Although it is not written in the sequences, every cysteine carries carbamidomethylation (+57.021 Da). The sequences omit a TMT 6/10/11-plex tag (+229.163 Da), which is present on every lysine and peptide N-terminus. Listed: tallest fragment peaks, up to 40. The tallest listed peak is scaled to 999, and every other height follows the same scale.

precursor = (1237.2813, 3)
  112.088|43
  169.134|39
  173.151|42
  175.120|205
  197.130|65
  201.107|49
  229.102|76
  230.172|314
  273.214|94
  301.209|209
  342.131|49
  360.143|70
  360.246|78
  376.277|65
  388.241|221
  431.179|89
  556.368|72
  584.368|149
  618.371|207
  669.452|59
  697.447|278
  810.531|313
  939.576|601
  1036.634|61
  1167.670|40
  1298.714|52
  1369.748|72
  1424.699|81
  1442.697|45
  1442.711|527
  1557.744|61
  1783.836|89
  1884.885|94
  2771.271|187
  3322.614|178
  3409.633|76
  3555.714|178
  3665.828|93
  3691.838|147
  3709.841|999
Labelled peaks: y(1) +R at 175.120 | y(5) at 618.371 | y(13) at 1442.711 | y(14) +D at 1557.744 | y(16) +PE at 1783.836 | y(17) +T at 1884.885 | y(25) at 2771.271 | y(30) at 3322.614 | y(31) +S at 3409.633 | b(1) +A at 301.209 | b(2) +S at 388.241 | b(4) +PV at 584.368 | b(5) +L at 697.447 | b(6) +L at 810.531 | b(7) +E at 939.576 | b(8) +P at 1036.634 | b(9) +M at 1167.670 | b(10) +M at 1298.714 | b(11) +A at 1369.748 | y(13)-H2O at 1424.699 | a(1) at 273.214 | a(2) at 360.246 | a(4) at 556.368 | a(5) at 669.452 | precursor at 3709.841 | PV-CO internal at 169.134 | PV internal at 197.130 | PM-CO internal at 201.107 | PM internal at 229.102 | PED internal at 342.131 | PMM internal at 360.143 | PMMA internal at 431.179 | Imm-R-NH3 at 112.088 | whole tag at 230.172
First choice: ASPVLLEPMMAVEVETPEDYTGTVMGDLSSRR [99%]
Chemical formula: C156[13C]4H262N39[15N]O54S3
Share of listed intensity explained: 91%
Bond coverage: 16 of 31
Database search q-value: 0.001
Precursor neutral mass: 3708.822 Da
Stretches of unproven order: P3-V4, V12-E15, P17-E18, Y20-D27, L28-R31

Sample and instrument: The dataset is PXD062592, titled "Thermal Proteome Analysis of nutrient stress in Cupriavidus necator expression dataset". Organism: Cupriavidus necator H16. Sample conditions: strain: H16; material: cells. Enzymatic digestion was performed using trypsin. These spectra were measured on Q Exactive. Note that fragments of known charge are reported as if singly charged.